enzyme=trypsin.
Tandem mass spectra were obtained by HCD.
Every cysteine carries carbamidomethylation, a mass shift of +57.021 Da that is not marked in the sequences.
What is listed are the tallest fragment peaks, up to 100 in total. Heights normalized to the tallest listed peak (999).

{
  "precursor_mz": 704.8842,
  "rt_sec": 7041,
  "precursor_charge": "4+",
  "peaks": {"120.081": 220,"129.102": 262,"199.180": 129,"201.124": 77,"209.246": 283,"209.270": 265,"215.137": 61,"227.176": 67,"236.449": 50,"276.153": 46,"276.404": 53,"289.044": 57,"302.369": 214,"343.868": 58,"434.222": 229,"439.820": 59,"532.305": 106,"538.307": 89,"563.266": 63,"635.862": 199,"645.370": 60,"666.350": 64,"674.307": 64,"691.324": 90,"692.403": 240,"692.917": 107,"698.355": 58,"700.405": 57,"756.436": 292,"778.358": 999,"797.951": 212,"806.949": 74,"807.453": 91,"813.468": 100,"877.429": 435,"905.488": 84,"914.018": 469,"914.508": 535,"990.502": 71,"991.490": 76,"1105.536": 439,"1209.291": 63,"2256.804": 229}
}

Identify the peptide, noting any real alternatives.
LIKSEEIKDTILQTVDLVSQETGEK
How sure: high
Alternative assignments: none found

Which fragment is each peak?
129.102 (y1-H2O+) | 199.180 (a2+) | 201.124 (TV internal) | 215.137 (TI internal) | 227.176 (b2+) | 276.153 (y2+) | 434.222 (y4+) | 538.307 (b14+++) | 563.266 (y5+) | 635.862 (b11++) | 674.307 (y6-NH3+) | 691.324 (y6+) | 692.403 (b12++) | 756.436 (b13++) | 778.358 (y7+) | 797.951 (b14-H2O++) | 806.949 (b14++) | 807.453 (b14++ M+1) | 813.468 (b7+) | 877.429 (y8+) | 905.488 (b16-NH3++) | 914.018 (b16++) | 990.502 (y9+) | 1105.536 (y10+)

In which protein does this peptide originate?
STE20-like serine/threonine-protein kinase (SLK, Q9H2G2), residues 485 to 509.

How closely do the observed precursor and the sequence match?
With a calculated m/z of 704.8839, the error comes to +0.4 ppm.